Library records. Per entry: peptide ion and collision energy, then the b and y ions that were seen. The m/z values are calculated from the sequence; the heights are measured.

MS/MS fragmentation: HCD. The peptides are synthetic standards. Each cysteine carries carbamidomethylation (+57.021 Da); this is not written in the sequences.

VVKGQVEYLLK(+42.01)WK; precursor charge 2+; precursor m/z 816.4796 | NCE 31
[147.11 11] y1,[199.14 7] b2,[327.24 2] b3,[333.19 28] y2
[384.26 8] b4,[503.30 26] y3,[512.32 12] b5,[611.39 3] b6
[616.38 17] y4,[717.41 100] y11++,[729.47 10] y5,[766.95 13] y12++
[892.53 15] y6,[1021.57 25] y7,[1120.64 23] y8,[1129.66 7] b10
[1248.70 9] y9,[1299.77 8] b11,[1305.72 57] y10,[1433.82 15] y11

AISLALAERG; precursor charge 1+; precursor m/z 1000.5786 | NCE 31
[232.14 74] y2,[272.16 39] b3,[385.24 36] b4,[456.28 100] b5
[569.37 25] b6,[616.34 17] y6,[640.40 17] b7,[925.55 45] b9

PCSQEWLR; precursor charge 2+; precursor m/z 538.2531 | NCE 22
[175.12 16] y1,[258.09 70] b2,[288.20 9] y2,[345.12 8] b3
[473.18 6] b4,[474.28 18] y3,[489.73 17] y7++,[602.22 11] b5
[603.32 12] y4,[731.38 12] y5,[788.30 4] b6,[818.42 100] y6
[901.39 5] b7,[978.45 43] y7

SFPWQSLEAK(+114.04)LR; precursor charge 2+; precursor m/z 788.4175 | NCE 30
[175.12 5] y1,[235.11 6] b2,[288.20 6] y2,[332.16 5] b3
[530.34 6] y3,[601.38 13] y4,[622.84 5] y9++,[671.37 100] y10++
[730.42 21] y5,[744.90 5] y11++,[843.50 14] y6,[930.54 50] y7
[1058.60 43] y8,[1244.67 12] y9,[1341.73 11] y10

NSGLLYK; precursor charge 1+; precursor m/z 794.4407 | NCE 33
[147.11 22] y1,[202.08 58] b2,[259.10 91] b3,[310.18 57] y2
[372.19 100] b4,[423.26 43] y3,[485.27 26] b5,[536.34 8] y4
[593.37 14] y5,[648.34 6] b6,[680.40 12] y6

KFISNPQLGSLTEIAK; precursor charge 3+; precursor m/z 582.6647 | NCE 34
[147.11 12] y1,[218.15 17] y2,[276.17 5] b2,[331.23 17] y3
[344.19 46] b6++,[381.22 2] y7++,[389.25 15] b3,[408.22 4] b7++
[460.28 10] y4,[464.77 2] b8++,[476.29 9] b4,[561.32 38] y5
[578.83 10] y11++,[590.33 65] b5,[674.41 14] y6,[687.38 7] b6
[761.44 20] y7,[800.44 11] b15++,[815.44 44] b7,[818.46 100] y8
[928.53 2] b8,[931.55 45] y9,[1059.60 3] y10,[1072.58 1] b10

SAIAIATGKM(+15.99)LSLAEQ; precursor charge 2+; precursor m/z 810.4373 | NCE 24
[147.08 100] y1,[159.08 2] b2,[272.16 30] b3,[276.12 59] y2
[343.20 69] b4,[347.16 56] y3,[456.28 33] b5,[460.24 19] y4
[480.76 5] b10++,[527.32 19] b6,[537.30 6] b11++,[547.27 19] y5
[580.82 24] b12++,[628.37 46] b7,[637.36 10] b13++,[639.34 2] y12++
[660.36 4] y6,[672.88 23] b14++,[674.86 1] y13++,[685.39 2] b8
[731.40 2] y14++,[737.40 9] b15++,[807.39 2] y7,[813.48 2] b9
[935.49 4] y8,[960.52 6] b10,[992.51 15] y9,[1073.60 21] b11
[1093.56 18] y10,[1160.63 19] b12,[1164.59 28] y11,[1273.72 31] b13
[1277.68 9] y12,[1344.76 34] b14,[1348.71 5] y13,[1473.80 22] b15

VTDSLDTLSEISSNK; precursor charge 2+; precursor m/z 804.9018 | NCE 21
[147.11 5] y1,[201.12 34] b2,[261.16 9] y2,[316.15 15] b3
[348.19 27] y3,[403.18 22] b4,[435.22 75] y4,[516.27 37] b5
[548.30 23] y5,[603.81 1] y11++,[631.29 30] b6,[647.33 2] y12++
[677.35 23] y6,[704.84 17] y13++,[732.34 18] b7,[755.37 22] y14++
[764.38 94] y7,[845.43 34] b8,[877.46 35] y8,[932.46 6] b9
[978.51 40] y9,[1061.50 8] b10,[1093.54 100] y10,[1174.58 19] b11
[1206.62 19] y11,[1261.62 6] b12,[1293.65 16] y12,[1408.68 33] y13
[1462.69 1] b14,[1509.73 3] y14

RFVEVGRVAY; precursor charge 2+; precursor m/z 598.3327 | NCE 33
[182.08 87] y1,[253.12 44] y2,[304.18 10] b2,[403.25 8] b3
[422.74 96] b7++,[472.28 21] b8++,[507.80 46] b9++,[508.29 100] y4
[532.29 60] b4,[565.31 13] y5,[631.36 33] b5,[664.38 69] y6
[688.38 20] b6,[793.42 35] y7,[892.49 43] y8,[1039.56 90] y9

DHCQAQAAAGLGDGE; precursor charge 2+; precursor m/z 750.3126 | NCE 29
[148.06 32] y1,[205.08 68] y2,[253.09 25] b2,[320.11 28] y3
[377.13 54] y4,[406.16 28] b7++,[413.12 23] b3,[441.68 31] b8++
[477.20 18] b9++,[490.21 32] y5,[505.71 27] b10++,[541.18 30] b4
[547.24 60] y6,[562.25 3] b11++,[590.76 3] b12++,[612.22 47] b5
[618.27 45] y7,[689.31 15] y8,[740.28 70] b6,[760.35 8] y9
[811.32 89] b7,[882.35 100] b8,[888.41 3] y10,[953.39 72] b9
[1010.41 87] b10,[1123.49 38] b11,[1180.52 11] b12,[1295.54 4] b13

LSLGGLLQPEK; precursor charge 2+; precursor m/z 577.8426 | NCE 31
[147.11 12] y1,[201.12 38] b2,[276.16 2] y2,[371.23 3] b4
[373.21 62] y3,[428.25 2] b5,[477.78 13] y9++,[501.27 10] y4
[521.30 2] y10++,[541.33 5] b6,[614.35 21] y5,[727.43 7] y6
[784.46 30] y7,[841.48 100] y8,[954.56 43] y9,[1041.59 33] y10